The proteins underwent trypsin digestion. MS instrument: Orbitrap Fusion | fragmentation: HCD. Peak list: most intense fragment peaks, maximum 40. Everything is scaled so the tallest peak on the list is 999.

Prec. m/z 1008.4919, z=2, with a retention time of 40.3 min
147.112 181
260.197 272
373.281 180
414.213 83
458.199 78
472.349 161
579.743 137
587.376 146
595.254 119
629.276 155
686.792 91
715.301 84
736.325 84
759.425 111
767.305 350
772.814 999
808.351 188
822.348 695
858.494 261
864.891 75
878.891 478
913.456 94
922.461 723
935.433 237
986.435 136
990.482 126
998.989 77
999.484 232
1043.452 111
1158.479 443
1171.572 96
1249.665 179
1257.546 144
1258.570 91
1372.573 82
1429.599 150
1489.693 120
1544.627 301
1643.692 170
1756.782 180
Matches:
  GDERHGDYLDVGDDVLLK - almost certain, 99%
PTMs: none | Elemental formula: C86H134N24O32 | Calculated monoisotopic mass: 2014.9596 Da
Fragment assignments: b14++ 772.814, y16++ 922.461, b15++ 822.348, b16++ 878.891, b10 1158.479, b7 767.305, b14 1544.627, y2 260.197, y8 858.494, b17++ 935.433, precursor-H2O++ 999.484, y1 147.112, y3 373.281, b16 1756.782, y11 1249.665, b15 1643.692, y4 472.349, b11++ 629.276, b13 1429.599, y5 587.376, b11 1257.546, b10++ 579.743, b5 595.254, y7 759.425, b9 1043.452, y16-H2O++ 913.456, b13++ 715.301, b4 458.199